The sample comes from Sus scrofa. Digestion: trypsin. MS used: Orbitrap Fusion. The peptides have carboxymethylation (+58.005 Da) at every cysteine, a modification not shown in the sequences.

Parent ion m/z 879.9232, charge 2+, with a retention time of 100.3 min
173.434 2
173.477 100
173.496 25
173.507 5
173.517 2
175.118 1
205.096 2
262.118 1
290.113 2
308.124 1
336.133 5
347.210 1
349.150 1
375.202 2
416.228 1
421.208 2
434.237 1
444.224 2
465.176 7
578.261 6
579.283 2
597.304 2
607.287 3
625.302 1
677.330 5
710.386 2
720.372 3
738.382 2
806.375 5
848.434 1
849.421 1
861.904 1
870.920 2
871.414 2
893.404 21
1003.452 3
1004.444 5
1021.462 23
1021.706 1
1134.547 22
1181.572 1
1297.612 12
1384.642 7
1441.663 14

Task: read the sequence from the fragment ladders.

With a charge of 2+, the precursor at m/z 879.9232 amounts to 1757.832 Da as a neutral molecule.

y series, read from the C-terminus, beginning at water plus a proton (19.018):
y1 175.118: +156.100 = R
y2 336.133: +161.015 = C(+58.01)
y3 465.176: +129.043 = E
y4 578.261: +113.085 = L/I
y5 677.330: +99.069 = V
y6 806.375: +129.045 = E
y7 893.404: +87.029 = S
y8 1021.462: +128.058 = Q
y9 1134.547: +113.085 = L/I
y10 1297.612: +163.065 = Y
y11 1384.642: +87.030 = S
y12 1441.663: +57.021 = G
MH+ minus the last y ion: 317.18 = residues left unassigned

b series (read from the N-terminus; start 1.007, a proton):
b2 205.096: +204.089 = possibly F + G
b4 375.202: +170.106 = possibly A + V, or G + L/I
b6 625.302: +250.100 = possibly S + Y
b7 738.382: +113.080 = L/I
b? 1181.572: +443.190 = residues left unassigned

Given the precursor mass, the b ion at 205.096 and the y ion at 1441.663 break bonds that are 113.09 apart: L/I

Sequence with mass gaps: <204.089>LGSYLQSEVLECR. Mass does not tell L from I, so L stands for either.

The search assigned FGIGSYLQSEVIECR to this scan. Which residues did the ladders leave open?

Gap 204.089 -> FG (204.090)
Peptide mass: 1757.829 Da (calculated).

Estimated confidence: very high
Ion assignments: 175.12 is y1; 336.13 is y2; 465.18 is y3; 578.26 is y4; 677.33 is y5; 806.38 is y6; 893.40 is y7; 1021.46 is y8; 1134.55 is y9; 1297.61 is y10; 1384.64 is y11; 1441.66 is y12; 205.10 is b2; 375.20 is b4; 625.30 is b6; 738.38 is b7; 1181.57 is b11; 1003.45 is y8-H2O; 1004.44 is y8-NH3; 444.22 is b5-H2O; 607.29 is b6-H2O; 720.37 is b7-H2O; 848.43 is b8-H2O; 849.42 is b8-NH3; 347.21 is a4; 597.30 is a6; 710.39 is a7; 870.92 is precursor-H2O 2+; 871.41 is precursor-NH3 2+; 290.11 is int. GSY-H2O; 308.12 is int. GSY; 421.21 is int. IGSY